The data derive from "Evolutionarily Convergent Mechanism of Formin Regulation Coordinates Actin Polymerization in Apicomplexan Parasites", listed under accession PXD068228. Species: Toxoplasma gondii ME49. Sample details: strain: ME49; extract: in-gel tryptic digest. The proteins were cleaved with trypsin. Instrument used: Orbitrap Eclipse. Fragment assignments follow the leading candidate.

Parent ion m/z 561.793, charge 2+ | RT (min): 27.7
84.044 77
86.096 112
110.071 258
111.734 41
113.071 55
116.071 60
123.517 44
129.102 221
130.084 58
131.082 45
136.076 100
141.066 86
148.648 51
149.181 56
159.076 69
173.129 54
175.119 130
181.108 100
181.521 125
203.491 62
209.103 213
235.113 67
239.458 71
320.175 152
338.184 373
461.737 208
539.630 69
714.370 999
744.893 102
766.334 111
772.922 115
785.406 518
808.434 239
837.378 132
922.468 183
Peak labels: y1 = 175.119, y6 = 714.370, y7 = 785.406, y8 = 922.468, y8(2+) = 461.737, b3 = 338.184, b3-18 = 320.175, a2 = 173.129, internal HA-28 = 181.108, internal HA = 209.103, Imm-L/I = 86.096, Imm-H = 110.071
Possible sequences:
#1 SIHAPAANWR - very likely, 90%
Modifications: none | Monoisotopic mass: 1121.5730 Da | Matched intensity: 62% | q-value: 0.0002 | Taxon: Toxoplasma gondii | Order not shown by the fragments: S1-I2, P5-W9